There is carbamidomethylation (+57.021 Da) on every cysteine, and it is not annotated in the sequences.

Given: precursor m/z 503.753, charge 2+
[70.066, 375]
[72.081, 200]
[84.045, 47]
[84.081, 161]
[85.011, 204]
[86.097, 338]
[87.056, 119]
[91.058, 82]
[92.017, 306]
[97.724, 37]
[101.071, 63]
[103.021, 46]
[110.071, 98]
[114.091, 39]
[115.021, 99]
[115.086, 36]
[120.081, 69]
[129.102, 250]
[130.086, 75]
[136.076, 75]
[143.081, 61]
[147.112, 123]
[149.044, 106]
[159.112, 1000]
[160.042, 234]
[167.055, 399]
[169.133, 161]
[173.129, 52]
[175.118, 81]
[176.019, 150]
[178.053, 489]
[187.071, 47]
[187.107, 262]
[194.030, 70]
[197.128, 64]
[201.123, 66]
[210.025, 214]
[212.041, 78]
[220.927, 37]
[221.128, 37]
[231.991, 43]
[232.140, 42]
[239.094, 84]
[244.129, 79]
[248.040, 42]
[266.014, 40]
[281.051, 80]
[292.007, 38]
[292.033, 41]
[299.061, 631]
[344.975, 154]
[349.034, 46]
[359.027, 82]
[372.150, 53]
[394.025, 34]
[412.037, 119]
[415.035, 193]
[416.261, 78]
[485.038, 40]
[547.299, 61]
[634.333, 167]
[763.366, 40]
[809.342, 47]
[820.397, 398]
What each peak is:
  175.118 y1 +R
  232.140 y2 +G
  416.261 y4 +AL
  547.299 y5 +M
  634.333 y6 +S
  820.397 y8 +GE
  187.107 b2 +SV
  244.129 b3 +G
  159.112 a2
  72.081 immonium V
  84.045 immonium E-H2O
  86.097 immonium L/I
Call: SVGESMALGR [almost certain, 99%]
Modified residues: none; Molecular formula: C40H71N13O15S; Monoisotopic mass: 1005.4913 Da; Explained intensity: 30%; Bonds covered: 7 of 9; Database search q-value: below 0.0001; Neutral mass: 1005.491 Da; Order not fixed by the main ion series: S1-V2, A7-L8

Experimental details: The sample comes from Arabidopsis thaliana. Cleavage enzyme: trypsin.